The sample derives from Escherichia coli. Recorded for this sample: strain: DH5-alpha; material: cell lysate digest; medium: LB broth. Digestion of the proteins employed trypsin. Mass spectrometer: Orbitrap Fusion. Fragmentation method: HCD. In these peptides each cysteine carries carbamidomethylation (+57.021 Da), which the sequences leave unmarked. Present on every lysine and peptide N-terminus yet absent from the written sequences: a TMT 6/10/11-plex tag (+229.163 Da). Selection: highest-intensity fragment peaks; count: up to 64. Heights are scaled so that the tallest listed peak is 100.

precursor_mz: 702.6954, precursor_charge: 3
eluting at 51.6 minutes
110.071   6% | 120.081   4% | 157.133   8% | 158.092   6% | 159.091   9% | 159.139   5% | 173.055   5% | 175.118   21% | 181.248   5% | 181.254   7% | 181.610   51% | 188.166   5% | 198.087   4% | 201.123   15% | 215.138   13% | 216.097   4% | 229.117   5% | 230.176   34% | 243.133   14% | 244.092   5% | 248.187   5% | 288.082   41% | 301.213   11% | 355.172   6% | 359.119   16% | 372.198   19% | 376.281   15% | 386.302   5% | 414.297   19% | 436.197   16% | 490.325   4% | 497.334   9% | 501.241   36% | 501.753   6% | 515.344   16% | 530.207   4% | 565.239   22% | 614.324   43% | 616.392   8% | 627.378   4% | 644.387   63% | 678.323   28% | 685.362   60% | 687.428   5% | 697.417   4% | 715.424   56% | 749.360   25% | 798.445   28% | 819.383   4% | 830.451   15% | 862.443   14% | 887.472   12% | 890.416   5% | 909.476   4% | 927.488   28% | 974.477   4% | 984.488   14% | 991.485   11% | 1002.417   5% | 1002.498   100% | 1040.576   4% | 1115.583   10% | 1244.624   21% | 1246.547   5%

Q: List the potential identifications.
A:
#1 ALTEAN(deam)GDIELAIENM(ox)R [99%]

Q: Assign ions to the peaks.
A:
- 175.118: y1
- 436.197: y3
- 565.239: y4
- 678.323: y5
- 749.360: y6
- 862.443: y7
- 991.485: y8
- 301.213: b1
- 414.297: b2
- 515.344: b3
- 644.387: b4
- 715.424: b5
- 830.451: b6
- 887.472: b7
- 1002.498: b8
- 1115.583: b9
- 1244.624: b10
- 158.092: y1-NH3
- 372.198: y3-CH4SO
- 501.241: y4-CH4SO
- 614.324: y5-CH4SO
- 685.362: y6-CH4SO
- 798.445: y7-CH4SO
- 927.488: y8-CH4SO
- 974.477: y8-NH3
- 1040.576: y9-CH4SO
- 497.334: b3-H2O
- 697.417: b5-H2O
- 984.488: b8-H2O
- 386.302: a2
- 616.392: a4
- 687.428: a5
- 173.055: internal N(deam)G
- 201.123: internal DI-CO
- 215.138: internal LT
- 216.097: internal EN-CO
- 229.117: internal DI
- 243.133: internal IE
- 244.092: internal EN
- 288.082: internal N(deam)GD
- 359.119: internal AN(deam)GD

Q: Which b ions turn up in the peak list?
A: b1, b2, b3, b4, b5, b6, b7, b8, b9 and b10.

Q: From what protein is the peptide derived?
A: Elongation factor Ts (tsf, P0A6P3), residues 26 to 42.

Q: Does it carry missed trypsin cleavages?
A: There are none.

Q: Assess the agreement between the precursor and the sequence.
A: Calculated m/z 702.6911 implies an error of +6.2 ppm.